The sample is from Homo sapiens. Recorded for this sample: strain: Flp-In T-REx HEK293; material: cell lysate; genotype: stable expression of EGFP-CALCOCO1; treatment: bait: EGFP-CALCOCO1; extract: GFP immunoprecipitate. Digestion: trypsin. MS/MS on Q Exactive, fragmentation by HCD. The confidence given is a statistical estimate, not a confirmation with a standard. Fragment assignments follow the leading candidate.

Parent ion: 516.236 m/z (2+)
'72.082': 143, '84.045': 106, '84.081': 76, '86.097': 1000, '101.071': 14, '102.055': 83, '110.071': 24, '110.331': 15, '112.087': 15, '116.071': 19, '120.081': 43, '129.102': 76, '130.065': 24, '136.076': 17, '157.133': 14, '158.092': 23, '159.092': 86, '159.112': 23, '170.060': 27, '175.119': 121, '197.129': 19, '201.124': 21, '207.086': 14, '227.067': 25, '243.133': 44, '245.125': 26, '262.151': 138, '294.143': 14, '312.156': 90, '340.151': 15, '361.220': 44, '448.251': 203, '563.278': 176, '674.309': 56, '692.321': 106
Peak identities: 86.10 [immonium L/I] | 448.25 [y_4] | 563.28 [y_5] | 72.08 [immonium V] | 262.15 [y_2] | 175.12 [y_1] | 692.32 [y_6] | 84.05 [a_1] | 312.16 [a_3] | 102.06 [immonium E] | 674.31 [y_6-H2O] | 361.22 [y_3] | 243.13 [internal IE] | 245.13 [y_2-NH3] | 227.07 [b_2] | 158.09 [y_1-NH3] | 112.09 [immonium R-NH3] | 340.15 [b_3] | 101.07 [immonium Q]
ID: (pyro)-QDIEDSVSR (99%)
PTMs: cyclisation to pyroglutamate on the N-terminus
Bonds covered: 7 of 8
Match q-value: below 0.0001
Source protein: RNA helicase aquarius (AQR, O60306)
Position in protein: 483-491
Species: Homo sapiens
Stretches of unproven order: Q1-D2